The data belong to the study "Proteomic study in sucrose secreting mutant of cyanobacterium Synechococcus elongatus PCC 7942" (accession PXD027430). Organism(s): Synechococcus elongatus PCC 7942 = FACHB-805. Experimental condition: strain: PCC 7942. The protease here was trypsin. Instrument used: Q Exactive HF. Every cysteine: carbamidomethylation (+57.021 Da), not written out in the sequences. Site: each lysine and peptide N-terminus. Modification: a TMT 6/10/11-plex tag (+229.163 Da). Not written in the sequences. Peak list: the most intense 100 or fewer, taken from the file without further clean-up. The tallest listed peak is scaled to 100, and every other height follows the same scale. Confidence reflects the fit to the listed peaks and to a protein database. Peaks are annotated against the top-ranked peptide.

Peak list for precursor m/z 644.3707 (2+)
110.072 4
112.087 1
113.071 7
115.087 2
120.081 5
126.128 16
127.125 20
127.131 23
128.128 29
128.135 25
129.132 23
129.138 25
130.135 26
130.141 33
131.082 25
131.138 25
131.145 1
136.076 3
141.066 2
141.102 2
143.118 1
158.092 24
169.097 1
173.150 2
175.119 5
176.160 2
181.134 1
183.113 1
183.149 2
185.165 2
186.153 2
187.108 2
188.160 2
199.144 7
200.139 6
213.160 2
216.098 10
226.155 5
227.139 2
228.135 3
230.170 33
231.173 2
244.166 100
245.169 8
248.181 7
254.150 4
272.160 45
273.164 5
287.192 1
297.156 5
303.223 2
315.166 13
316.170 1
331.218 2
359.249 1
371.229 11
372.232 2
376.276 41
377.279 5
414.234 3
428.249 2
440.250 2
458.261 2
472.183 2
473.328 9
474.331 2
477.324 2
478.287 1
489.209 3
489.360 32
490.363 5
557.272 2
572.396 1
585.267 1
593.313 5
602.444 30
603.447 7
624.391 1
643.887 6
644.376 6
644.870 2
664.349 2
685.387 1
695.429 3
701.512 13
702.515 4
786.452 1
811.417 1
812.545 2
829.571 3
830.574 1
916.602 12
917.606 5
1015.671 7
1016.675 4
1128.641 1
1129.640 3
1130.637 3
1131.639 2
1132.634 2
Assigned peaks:
  376.276 y1
  477.324 y2
  624.391 y3
  695.429 y4
  331.218 b1
  478.287 b2
  593.313 b3
  664.349 b4
  811.417 b5
  359.249 y1-NH3
  303.223 a1
  120.081 imm F
  230.170 tag ion
  126.128 reporter
  127.125 reporter
  127.131 reporter
  128.128 reporter
  128.135 reporter
  129.132 reporter
  129.138 reporter
  130.135 reporter
  130.141 reporter
  131.138 reporter
  131.145 reporter
  231.173 tag ion iso1
  377.279 y1 iso1
Putative peptide: TFDAFTK (prob. 90%)
Modifications: only the fixed ones | Formula: C55[13C]8H96N10[15N]2O16 | Bond coverage: 6 of 6 | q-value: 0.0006 | Neutral mass: 1286.727 Da | Stretches of unproven order: none